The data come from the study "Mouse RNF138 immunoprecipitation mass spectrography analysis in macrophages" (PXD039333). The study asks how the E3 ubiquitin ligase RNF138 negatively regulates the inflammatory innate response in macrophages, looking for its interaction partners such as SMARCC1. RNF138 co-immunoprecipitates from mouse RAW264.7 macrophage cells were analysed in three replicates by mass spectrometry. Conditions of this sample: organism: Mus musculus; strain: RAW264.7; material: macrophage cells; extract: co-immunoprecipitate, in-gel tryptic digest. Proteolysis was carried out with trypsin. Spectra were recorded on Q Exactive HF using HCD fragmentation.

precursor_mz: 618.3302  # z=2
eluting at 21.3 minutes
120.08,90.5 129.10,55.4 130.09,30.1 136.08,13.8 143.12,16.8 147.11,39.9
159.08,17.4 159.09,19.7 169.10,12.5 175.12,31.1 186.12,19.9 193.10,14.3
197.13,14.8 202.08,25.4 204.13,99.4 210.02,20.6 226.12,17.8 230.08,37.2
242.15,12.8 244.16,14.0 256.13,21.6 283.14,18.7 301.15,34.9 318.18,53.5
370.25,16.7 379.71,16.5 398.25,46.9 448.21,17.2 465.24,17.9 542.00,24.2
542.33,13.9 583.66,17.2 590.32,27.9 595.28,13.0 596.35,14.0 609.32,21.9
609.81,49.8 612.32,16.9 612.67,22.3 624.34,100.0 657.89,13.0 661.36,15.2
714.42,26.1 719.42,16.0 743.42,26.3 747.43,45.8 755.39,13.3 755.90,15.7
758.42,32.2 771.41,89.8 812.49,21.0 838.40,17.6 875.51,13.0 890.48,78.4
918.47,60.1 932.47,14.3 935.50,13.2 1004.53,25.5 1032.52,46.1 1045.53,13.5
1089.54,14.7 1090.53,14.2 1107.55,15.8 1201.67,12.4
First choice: [+57.0215]-RALPEFFNGK (0.65)
Measured neutral mass: 1234.646 Da
Identified fragments: b5 at 624.34; y2 at 204.13; immonium F at 120.08; b6 at 771.41; a7 at 890.48; b7 at 918.47; y1-H2O at 129.10; y3 at 318.18; p-NH3++ at 609.81; b3 at 398.25; b8 at 1032.52; y1 at 147.11; y3-NH3 at 301.15; y1-NH3 at 130.09; a6 at 743.42; a8 at 1004.53; p-H2O++ at 609.32; y2-H2O at 186.12; y4 at 465.24; y7 at 838.40; y4-NH3 at 448.21; a3 at 370.25; b9 at 1089.54; b9 13C at 1090.53; a5 at 596.35